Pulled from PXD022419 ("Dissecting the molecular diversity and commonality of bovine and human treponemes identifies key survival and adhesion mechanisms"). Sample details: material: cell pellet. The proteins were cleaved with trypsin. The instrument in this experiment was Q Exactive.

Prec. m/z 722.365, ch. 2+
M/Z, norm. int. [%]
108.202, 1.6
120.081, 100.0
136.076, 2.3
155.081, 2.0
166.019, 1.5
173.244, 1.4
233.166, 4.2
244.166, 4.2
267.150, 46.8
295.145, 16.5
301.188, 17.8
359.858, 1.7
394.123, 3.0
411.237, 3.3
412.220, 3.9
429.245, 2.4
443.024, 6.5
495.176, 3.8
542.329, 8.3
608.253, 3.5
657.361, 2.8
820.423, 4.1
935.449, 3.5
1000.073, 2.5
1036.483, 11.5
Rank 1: FFLTDYDLQGPK
Probability correct: 0.99
Modifications: none
Intensity explained: 91%
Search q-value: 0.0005
Protein: Lipoprotein (HMPREF9195_00144, A0AA87TG13)
Position in protein: 66-77
Precursor neutral mass: 1442.715 Da
Ions assigned: 244.166 = y2+; 301.188 = y3+; 429.245 = y4+; 542.329 = y5+; 657.361 = y6+; 820.423 = y7+; 935.449 = y8+; 1036.483 = y9+; 295.145 = b2+; 411.237 = y4-H2O+; 412.220 = y4-NH3+; 267.150 = a2+; 155.081 = internal GP; 394.123 = internal DYD; 495.176 = internal TDYD; 120.081 = Imm-F; 136.076 = Imm-Y